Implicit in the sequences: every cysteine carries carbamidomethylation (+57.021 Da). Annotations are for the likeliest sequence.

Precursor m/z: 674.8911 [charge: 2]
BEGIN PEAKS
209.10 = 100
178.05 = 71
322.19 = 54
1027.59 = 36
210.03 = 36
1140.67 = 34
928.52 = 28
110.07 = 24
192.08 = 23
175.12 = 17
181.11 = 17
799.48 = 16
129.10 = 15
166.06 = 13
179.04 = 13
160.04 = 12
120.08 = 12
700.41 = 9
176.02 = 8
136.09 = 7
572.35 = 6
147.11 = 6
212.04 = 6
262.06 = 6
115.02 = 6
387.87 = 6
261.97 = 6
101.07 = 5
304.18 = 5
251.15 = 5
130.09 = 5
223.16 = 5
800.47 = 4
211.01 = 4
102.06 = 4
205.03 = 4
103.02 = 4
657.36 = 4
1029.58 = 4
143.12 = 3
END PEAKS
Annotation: 175.12 [y1 +R] | 572.35 [y5] | 700.41 [y6 +Q] | 799.48 [y7 +V] | 928.52 [y8 +E] | 1027.59 [y9 +V] | 1140.67 [y10 +L] | 209.10 [b2 +AH] | 322.19 [b3 +L] | 304.18 [b3-H2O] | 181.11 [a2] | 223.16 [HL-CO internal] | 251.15 [HL internal] | 101.07 [imm Q] | 102.06 [imm E] | 110.07 [imm H]
Top candidate: AHLVEVQGLQVR
P(correct): 0.99
Elemental formula: C59H101N19O17; Calculated mass: 1347.7623 Da; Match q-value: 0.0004; Precursor neutral mass: 1347.768 Da

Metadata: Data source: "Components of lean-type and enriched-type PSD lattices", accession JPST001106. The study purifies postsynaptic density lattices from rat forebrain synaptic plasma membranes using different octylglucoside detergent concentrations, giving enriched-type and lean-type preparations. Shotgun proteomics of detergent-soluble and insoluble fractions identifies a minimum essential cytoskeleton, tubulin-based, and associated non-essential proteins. Synaptic plasma membrane treated with octylglucoside; chloroform/methanol precipitation; MPEX PTS-soluble and insoluble fractions; reduction, alkylation, trypsin digestion; C18 cleanup; Easy nLC1000 with Q Exactive Plus; Mascot search against rat SwissProt. Experimental condition: organism: Rattus norvegicus. Digestion was done with trypsin. Method used for fragmentation: HCD.